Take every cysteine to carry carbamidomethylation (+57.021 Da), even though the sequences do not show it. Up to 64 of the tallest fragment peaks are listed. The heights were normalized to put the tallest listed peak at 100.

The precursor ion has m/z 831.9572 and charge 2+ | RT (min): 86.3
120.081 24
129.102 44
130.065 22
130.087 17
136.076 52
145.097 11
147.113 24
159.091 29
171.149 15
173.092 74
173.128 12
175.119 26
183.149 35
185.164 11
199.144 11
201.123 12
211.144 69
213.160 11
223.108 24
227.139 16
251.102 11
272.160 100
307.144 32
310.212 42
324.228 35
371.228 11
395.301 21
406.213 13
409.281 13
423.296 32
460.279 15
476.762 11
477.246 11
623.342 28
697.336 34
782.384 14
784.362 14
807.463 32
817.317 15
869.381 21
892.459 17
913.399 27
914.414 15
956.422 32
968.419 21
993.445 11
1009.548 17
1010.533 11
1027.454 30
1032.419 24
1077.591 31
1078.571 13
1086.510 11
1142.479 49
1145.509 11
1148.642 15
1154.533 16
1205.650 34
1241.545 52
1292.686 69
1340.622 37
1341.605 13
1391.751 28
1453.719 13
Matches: {"TAVVSGAGNVAIYAIEK": "99%"}
Elemental formula: C74H123N19O24 | Bond coverage: 10 of 16 | Observed mass: 1661.900 Da | Order not shown by the fragments: T1-A2, G8-V10, A11-I12, A14-E16
Identified fragments:
* 129.102 = y1-18
* 130.087 = y1-17
* 136.076 = imm(Y)
* 145.097 = a2
* 147.113 = y1
* 173.092 = b2
* 272.160 = b3
* 371.228 = b4
* 460.279 = y4
* 623.342 = y5
* 807.463 = y7
* 1077.591 = y10
* 1148.642 = y11
* 1205.650 = y12
* 1292.686 = y13
* 1391.751 = y14

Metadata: The enzyme used for digestion was trypsin.